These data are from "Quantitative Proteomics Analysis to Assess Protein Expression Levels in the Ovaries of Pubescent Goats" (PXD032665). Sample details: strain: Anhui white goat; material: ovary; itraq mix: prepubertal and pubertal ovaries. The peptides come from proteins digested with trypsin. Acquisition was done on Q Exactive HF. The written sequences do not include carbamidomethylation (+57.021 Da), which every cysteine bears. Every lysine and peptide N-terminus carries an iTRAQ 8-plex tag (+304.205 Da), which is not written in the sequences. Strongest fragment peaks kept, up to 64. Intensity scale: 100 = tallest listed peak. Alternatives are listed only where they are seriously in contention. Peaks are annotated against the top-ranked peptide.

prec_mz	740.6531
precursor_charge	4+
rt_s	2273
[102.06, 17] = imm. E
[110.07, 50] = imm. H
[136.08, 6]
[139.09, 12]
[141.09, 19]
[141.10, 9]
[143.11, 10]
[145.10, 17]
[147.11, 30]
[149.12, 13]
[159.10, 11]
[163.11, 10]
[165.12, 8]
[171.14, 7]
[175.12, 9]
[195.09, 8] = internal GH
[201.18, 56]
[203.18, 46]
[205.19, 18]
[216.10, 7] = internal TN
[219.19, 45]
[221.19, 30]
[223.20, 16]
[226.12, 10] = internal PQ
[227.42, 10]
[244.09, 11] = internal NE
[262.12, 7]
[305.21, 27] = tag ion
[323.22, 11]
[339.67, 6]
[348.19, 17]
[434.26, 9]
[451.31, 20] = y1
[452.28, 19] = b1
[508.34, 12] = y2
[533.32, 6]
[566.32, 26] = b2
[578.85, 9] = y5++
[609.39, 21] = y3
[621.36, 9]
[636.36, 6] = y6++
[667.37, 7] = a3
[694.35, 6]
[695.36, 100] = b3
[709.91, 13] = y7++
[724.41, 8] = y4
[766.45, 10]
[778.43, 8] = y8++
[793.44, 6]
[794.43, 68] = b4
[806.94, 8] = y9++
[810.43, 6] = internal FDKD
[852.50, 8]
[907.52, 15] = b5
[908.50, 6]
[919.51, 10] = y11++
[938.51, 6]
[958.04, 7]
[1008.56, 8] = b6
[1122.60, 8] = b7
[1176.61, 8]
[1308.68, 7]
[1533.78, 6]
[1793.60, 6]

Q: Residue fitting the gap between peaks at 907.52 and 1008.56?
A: The interval measures 101.04 and matches threonine (T), residue mass 101.05.

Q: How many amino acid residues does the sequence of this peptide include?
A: 18 residues in total.

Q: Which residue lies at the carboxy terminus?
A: K (lysine).

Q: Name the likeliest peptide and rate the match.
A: FNEVITNPQGHFDKDTGK [99%]

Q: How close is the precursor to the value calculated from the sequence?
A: Referenced to the computed m/z of 740.6565, the error is -4.5 ppm.

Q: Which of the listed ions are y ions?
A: y1, y2, y3, y4, y5, y6, y7, y8, y9 and y11.

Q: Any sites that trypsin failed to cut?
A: The number of missed sites is 1: after K14.

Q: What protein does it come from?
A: C1q domain-containing protein (A0A8C2SIP3), residues 137 to 154 (shared; other genes: 1).